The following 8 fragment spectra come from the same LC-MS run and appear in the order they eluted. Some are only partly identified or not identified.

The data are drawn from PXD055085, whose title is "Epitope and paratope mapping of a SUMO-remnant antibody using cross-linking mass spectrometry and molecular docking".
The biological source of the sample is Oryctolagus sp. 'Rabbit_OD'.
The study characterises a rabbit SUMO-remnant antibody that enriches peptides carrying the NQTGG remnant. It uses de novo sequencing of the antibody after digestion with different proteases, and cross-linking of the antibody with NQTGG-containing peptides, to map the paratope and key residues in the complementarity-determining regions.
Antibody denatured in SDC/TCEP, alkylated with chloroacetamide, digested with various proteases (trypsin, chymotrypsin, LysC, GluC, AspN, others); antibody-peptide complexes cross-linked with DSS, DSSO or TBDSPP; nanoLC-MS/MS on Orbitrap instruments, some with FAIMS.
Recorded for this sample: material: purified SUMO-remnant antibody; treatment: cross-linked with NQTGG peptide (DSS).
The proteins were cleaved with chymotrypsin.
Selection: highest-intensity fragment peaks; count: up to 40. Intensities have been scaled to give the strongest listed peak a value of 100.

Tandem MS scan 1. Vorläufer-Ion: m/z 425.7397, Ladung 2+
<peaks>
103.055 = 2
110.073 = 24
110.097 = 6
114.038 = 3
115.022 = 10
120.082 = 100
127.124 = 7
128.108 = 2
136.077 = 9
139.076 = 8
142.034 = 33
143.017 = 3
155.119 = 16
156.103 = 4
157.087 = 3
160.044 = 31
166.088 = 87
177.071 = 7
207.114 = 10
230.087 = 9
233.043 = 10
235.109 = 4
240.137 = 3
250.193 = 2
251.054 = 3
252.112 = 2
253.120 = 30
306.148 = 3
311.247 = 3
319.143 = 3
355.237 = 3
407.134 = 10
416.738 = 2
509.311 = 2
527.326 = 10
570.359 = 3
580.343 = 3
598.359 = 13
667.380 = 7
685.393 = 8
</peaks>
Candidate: [Delta:H(2)C(2)]-KLSTAASF, 0.90
Monoisotopic mass: 849.4596 Da | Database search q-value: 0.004
Peak labels: 166.09 = y1, 253.12 = y2, 155.12 = b1, 355.24 = b3, 527.33 = b5, 598.36 = b6, 685.39 = b7, 235.11 = y2-18, 306.15 = y3-18, 250.19 = b2-18, 509.31 = b5-18, 580.34 = b6-18, 667.38 = b7-18, 127.12 = a1, 416.74 = prec-18^2, 120.08 = immonium F

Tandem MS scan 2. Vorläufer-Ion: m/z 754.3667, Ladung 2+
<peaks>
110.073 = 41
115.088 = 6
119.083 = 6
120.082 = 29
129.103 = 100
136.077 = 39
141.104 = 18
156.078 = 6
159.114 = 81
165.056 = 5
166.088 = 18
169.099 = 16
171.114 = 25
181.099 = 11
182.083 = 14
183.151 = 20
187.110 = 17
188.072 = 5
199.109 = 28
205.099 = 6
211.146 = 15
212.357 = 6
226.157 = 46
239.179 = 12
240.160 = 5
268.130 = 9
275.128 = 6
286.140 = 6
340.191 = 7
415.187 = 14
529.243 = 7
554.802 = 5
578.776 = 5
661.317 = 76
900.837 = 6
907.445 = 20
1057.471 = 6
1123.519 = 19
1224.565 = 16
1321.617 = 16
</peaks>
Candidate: SVPTSEWQRGDVF, 0.90
Elemental formula: C67H98N18O22 | Monoisotopic mass: 1506.7103 Da | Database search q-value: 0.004
Peak labels: 166.09 = y1, 907.45 = y7, 1123.52 = y9, 1224.57 = y10, 1321.62 = y11, 661.32 = y11^2, 187.11 = b2, 169.10 = b2-18, 159.11 = a2, 268.13 = internal PTS-18, 286.14 = internal PTS, 415.19 = internal PTSE, 120.08 = immonium F

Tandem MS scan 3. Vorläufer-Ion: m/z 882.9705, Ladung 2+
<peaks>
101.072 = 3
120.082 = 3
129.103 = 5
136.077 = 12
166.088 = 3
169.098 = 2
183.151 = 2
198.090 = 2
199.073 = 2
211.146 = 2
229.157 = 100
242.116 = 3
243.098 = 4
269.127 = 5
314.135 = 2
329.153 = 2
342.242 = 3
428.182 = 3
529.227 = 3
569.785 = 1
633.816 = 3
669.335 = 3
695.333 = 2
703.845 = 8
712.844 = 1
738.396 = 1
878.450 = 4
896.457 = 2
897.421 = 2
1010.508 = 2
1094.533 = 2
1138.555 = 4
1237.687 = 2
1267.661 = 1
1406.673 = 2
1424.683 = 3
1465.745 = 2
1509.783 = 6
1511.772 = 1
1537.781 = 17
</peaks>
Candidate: [Delta:H(2)C(2)]-TNANTPDRLQQASLPL, 0.30
Peak labels: 229.16 = y2, 342.24 = y3, 1237.69 = y11, 242.12 = b2, 211.15 = y2-18, 1406.67 = b13-17, 703.85 = b13-17^2, 314.14 = internal TPD, 101.07 = immonium Q

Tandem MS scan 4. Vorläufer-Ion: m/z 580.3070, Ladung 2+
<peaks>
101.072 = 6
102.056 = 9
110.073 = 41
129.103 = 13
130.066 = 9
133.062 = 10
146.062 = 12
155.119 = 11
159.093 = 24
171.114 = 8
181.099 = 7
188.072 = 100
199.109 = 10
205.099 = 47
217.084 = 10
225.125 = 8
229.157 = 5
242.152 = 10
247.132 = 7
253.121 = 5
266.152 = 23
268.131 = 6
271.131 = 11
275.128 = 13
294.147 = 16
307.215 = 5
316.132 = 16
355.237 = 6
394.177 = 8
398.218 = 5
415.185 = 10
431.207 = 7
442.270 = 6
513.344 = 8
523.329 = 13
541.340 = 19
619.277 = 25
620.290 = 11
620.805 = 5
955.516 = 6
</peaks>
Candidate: [Delta:H(2)C(2)]-SKLSVPTSEW, 0.90
Monoisotopic mass: 1158.5921 Da | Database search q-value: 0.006
Peak labels: 205.10 = y1, 619.28 = y5, 242.15 = b2, 355.24 = b3, 442.27 = b4, 541.34 = b5, 955.52 = b9, 316.13 = y2-18, 225.13 = b2-17, 523.33 = b5-18, 513.34 = a5, 415.19 = internal PTSE, 102.06 = immonium E, 159.09 = immonium W

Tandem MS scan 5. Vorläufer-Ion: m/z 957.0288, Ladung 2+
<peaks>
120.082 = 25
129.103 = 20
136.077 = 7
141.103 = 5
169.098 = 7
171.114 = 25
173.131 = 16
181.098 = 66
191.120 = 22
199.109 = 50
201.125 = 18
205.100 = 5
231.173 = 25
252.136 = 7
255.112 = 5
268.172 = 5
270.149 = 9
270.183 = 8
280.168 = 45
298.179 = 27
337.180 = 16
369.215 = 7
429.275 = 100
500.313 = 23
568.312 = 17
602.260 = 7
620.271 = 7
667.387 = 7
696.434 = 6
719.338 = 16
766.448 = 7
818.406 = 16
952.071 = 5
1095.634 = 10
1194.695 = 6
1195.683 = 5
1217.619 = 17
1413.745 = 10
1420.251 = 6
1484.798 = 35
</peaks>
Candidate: AFGGGTEVVVKGDPVAPTVL, 0.90
Elemental formula: C87H141N21O27 | Monoisotopic mass: 1912.0306 Da | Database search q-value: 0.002 | Termini: one end was not made by the enzyme
Peak labels: 231.17 = y2, 429.28 = y4, 500.31 = y5, 696.43 = y7, 1095.63 = y11, 1194.70 = y12, 620.27 = b7, 719.34 = b8, 818.41 = b9, 1217.62 = b13, 1413.75 = b15, 1484.80 = b16, 602.26 = b7-18, 191.12 = a2, 141.10 = internal AP-28, 169.10 = internal AP, 171.11 = internal VA, 173.13 = internal TV-28, 181.10 = internal PT-18, 199.11 = internal PT, 201.13 = internal TV, 205.10 = internal FG, 252.14 = internal APT-18, 270.15 = internal APT, 280.17 = internal PTV-18, 298.18 = internal PTV, 369.22 = internal VAPT, 120.08 = immonium F

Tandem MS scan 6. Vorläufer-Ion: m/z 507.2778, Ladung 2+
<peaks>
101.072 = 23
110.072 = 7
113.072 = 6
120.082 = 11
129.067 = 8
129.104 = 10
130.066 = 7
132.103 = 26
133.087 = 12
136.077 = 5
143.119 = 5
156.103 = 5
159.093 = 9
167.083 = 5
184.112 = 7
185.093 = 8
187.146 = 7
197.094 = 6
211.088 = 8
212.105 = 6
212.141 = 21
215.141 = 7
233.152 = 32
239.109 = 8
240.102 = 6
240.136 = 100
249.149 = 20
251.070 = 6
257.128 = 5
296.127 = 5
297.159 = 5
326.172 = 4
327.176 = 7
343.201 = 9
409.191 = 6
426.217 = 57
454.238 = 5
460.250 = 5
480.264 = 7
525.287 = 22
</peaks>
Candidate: [Delta:H(2)C(2)]-VNWVQQTL, 0.90
Monoisotopic mass: 1012.5342 Da | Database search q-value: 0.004
Peak labels: 132.10 = y1, 233.15 = y2, 240.14 = b2, 426.22 = b3, 525.29 = b4, 215.14 = y2-18, 343.20 = y3-18, 409.19 = b3-17, 212.14 = a2, 257.13 = internal QQ, 101.07 = immonium Q, 159.09 = immonium W

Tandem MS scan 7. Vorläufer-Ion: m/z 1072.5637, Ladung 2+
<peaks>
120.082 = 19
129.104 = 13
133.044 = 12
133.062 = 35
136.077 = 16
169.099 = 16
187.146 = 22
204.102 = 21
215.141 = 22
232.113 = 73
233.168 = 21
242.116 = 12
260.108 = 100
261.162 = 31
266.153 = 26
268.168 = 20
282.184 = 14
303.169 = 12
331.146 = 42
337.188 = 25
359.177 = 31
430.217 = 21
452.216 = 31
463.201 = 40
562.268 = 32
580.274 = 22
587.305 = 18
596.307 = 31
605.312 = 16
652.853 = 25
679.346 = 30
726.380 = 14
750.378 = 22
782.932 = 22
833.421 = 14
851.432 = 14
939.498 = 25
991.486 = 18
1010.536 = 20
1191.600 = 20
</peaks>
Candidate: IFPPAADQVATGTVTIVC[Carbamidomethyl]VAN, 0.90
Elemental formula: C95H154N24O30S | Monoisotopic mass: 2143.0983 Da | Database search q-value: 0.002 | Termini: one end was not made by the enzyme
Peak labels: 133.06 = y1, 204.10 = y2, 303.17 = y3, 463.20 = y4, 562.27 = y5, 261.16 = b2, 939.50 = b9, 1010.54 = b10, 233.17 = a2, 266.15 = internal PPA, 331.15 = internal C[Carbamidomethyl]VA, 337.19 = internal PPAA, 359.18 = internal VC[Carbamidomethyl]V, 430.22 = internal VC[Carbamidomethyl]VA, 452.22 = internal PPAAD, 580.27 = internal PPAADQ, 120.08 = immonium F, 133.04 = immonium C(cam)

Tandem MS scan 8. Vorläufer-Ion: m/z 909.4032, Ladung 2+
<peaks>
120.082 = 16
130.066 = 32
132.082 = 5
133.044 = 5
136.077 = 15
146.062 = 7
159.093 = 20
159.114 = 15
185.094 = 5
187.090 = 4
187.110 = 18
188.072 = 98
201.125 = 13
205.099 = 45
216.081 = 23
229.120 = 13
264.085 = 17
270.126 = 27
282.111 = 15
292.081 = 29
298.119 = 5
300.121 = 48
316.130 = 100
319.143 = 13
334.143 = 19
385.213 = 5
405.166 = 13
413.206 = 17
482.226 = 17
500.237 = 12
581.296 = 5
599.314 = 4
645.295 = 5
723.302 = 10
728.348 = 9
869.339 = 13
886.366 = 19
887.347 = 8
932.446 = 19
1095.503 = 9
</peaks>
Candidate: C[Carbamidomethyl]MINGFYPSDISVEW, 0.90
Elemental formula: C82H116N18O25S2 | Monoisotopic mass: 1816.7800 Da | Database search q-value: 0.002 | Termini: one end was not made by the enzyme
Peak labels: 205.10 = y1, 334.14 = y2, 932.45 = y8, 1095.50 = y9, 292.08 = b2, 405.17 = b3, 723.30 = b6, 886.37 = b7, 187.09 = y1-18, 316.13 = y2-18, 869.34 = b7-17, 133.04 = a1, 264.09 = a2, 159.11 = internal SV-28, 185.09 = internal PS, 187.11 = internal SV, 201.13 = internal IS, 229.12 = internal DI, 282.11 = internal PSD-18, 300.12 = internal PSD, 319.14 = internal NGF, 413.21 = internal PSDI, 500.24 = internal PSDIS, 599.31 = internal PSDISV, 120.08 = immonium F, 136.08 = immonium Y, 159.09 = immonium W